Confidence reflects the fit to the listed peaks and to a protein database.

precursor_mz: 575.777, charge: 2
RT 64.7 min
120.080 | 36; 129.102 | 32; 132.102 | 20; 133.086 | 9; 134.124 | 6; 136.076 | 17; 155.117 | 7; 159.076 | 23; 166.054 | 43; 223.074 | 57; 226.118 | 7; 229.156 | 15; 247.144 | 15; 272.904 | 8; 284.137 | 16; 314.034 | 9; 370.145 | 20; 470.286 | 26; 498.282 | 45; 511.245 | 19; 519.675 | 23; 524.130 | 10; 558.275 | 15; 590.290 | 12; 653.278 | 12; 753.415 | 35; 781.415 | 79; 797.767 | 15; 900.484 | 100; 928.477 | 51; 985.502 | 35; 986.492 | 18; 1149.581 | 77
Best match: RPPFPWFGM(+15.99), probability 99%
Share of listed intensity explained: 63%; From protein: Pantothenate kinase 1 (PANK1, Q8TE04); Location: 233-241; Protein's organism: Homo sapiens; Measured neutral mass: 1149.539 Da; Stretches of unproven order: R1-F4, P5-W6
Explained peaks:
120.080 | 36 immonium F; 129.102 | 32 unknown; 132.102 | 20 unknown; 133.086 | 9 unknown; 134.124 | 6 unknown; 136.076 | 17 unknown; 155.117 | 7 unknown; 159.076 | 23 y2-CH4SO; 166.054 | 43 y1; 223.074 | 57 y2; 226.118 | 7 unknown; 229.156 | 15 unknown; 247.144 | 15 unknown; 272.904 | 8 unknown; 284.137 | 16 int PW; 314.034 | 9 unknown; 370.145 | 20 y3; 470.286 | 26 a4; 498.282 | 45 b4; 511.245 | 19 unknown; 519.675 | 23 unknown; 524.130 | 10 unknown; 558.275 | 15 unknown; 590.290 | 12 unknown; 653.278 | 12 y5; 753.415 | 35 a6; 781.415 | 79 b6; 797.767 | 15 unknown; 900.484 | 100 a7; 928.477 | 51 b7; 985.502 | 35 b8; 986.492 | 18 unknown; 1149.581 | 77 unknown

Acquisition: Sample organism: Homo sapiens. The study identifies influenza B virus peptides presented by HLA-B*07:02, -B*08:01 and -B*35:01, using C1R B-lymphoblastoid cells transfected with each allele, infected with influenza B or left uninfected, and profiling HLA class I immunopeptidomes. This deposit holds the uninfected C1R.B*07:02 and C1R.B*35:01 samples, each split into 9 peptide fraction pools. The sample: strain: C1R.B*07:02; material: B-lymphoblastoid cells; genotype: transfected with HLA-B*07:02; treatment: uninfected; extract: HLA class I peptides immunopurified with W6/32 antibody; fraction: pool 6. The peptides were measured without protease digestion. Instrument used: Q Exactive.